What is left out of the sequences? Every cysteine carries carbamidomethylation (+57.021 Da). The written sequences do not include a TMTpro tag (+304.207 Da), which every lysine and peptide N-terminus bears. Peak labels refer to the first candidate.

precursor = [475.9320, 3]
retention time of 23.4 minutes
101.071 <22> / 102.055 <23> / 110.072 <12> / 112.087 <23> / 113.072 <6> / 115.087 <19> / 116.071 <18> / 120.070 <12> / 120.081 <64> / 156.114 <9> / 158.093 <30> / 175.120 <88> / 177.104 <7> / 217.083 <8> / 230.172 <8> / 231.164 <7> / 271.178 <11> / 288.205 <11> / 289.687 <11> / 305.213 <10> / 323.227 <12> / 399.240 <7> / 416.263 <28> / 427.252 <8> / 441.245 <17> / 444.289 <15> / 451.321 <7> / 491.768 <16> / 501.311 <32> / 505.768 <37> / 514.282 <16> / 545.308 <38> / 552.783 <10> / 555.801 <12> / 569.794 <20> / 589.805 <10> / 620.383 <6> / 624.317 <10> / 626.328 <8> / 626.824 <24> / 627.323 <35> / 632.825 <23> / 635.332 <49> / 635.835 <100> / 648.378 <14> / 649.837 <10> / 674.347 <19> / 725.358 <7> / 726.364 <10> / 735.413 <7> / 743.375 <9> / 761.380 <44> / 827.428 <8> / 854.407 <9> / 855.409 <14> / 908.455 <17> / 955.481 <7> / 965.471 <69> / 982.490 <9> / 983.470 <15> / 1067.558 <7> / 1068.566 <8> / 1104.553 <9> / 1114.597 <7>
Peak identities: 175.12 -> y(1), 288.21 -> y(2), 416.26 -> y(3), 545.31 -> y(4), 674.35 -> y(5), 761.38 -> y(6), 908.46 -> y(7), 965.47 -> y(8), 231.16 -> b(1)(2+), 441.25 -> b(5)(2+), 505.77 -> b(6)(2+), 569.79 -> b(7)(2+), 626.33 -> b(8)(2+), 158.09 -> y(1)-NH3, 271.18 -> y(2)-NH3, 399.24 -> y(3)-NH3, 743.38 -> y(6)-H2O, 501.31 -> b(2)-NH3, 648.38 -> b(3)-NH3, 735.41 -> b(4)-NH3, 217.08 -> int SE, 101.07 -> imm(Q), 102.06 -> imm(E), 112.09 -> imm(R-NH3), 120.08 -> imm(F), 305.21 -> cleaved tag
Proposed sequence: RGFSEEQLR (0.99)
Formula: C55[13C]7H101N17[15N]2O19 | Calculated monoisotopic mass: 1424.7697 Da | Error: +3.2 ppm | Share of listed intensity explained: 54% | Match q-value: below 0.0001 | Protein match: Transgelin-3 (Tagln3, Q9R1Q8) | Neutral mass: 1424.774 Da

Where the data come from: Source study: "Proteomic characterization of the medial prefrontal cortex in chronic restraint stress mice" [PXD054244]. The sample under study is from Mus musculus. Recorded for this sample: material: medial prefrontal cortex. Enzyme: trypsin. These spectra were measured on Orbitrap Fusion Lumos.